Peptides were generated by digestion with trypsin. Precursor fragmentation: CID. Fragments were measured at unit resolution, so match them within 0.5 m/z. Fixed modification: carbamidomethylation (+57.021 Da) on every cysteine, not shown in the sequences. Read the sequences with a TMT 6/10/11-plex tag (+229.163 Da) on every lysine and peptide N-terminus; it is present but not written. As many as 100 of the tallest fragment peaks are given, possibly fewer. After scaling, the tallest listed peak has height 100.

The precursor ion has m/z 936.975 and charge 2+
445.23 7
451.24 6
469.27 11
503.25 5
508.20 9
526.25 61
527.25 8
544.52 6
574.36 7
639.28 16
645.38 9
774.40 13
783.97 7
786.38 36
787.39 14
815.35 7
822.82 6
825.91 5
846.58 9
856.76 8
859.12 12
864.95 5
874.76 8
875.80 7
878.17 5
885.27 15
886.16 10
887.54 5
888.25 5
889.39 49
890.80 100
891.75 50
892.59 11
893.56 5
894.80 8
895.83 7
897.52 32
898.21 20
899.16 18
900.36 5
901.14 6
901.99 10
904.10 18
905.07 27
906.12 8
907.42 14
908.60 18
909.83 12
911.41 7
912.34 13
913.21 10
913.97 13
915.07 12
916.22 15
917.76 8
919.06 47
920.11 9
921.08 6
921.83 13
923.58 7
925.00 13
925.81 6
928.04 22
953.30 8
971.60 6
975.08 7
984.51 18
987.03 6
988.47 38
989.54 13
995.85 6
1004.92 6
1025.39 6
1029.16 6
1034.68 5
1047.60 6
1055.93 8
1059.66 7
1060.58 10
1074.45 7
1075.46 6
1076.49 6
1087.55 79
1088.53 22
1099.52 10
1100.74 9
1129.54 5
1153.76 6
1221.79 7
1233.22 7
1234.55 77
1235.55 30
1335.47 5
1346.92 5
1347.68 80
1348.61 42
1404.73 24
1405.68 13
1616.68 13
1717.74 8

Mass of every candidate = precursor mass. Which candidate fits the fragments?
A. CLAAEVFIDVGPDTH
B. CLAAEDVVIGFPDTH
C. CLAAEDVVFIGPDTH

(C)

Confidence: almost certain
Matched peaks: 451.24 is y4-H2O | 469.27 is y4 | 503.25 is b2 | 508.20 is y5-H2O | 526.25 is y5 | 527.25 is y5 M+1 | 574.36 is b3 | 639.28 is y6 | 645.38 is b4 | 774.40 is b5 | 786.38 is y7 | 787.39 is y7 M+1 | 889.39 is b6 | 928.04 is precursor-H2O^2 | 984.51 is y9 | 988.47 is b7 | 989.54 is b7 M+1 | 1087.55 is b8 | 1088.53 is b8 M+1 | 1099.52 is y10 | 1234.55 is b9 | 1235.55 is b9 M+1 | 1347.68 is b10 | 1348.61 is b10 M+1 | 1404.73 is b11 | 1405.68 is b11 M+1 | 1616.68 is b13 | 1717.74 is b14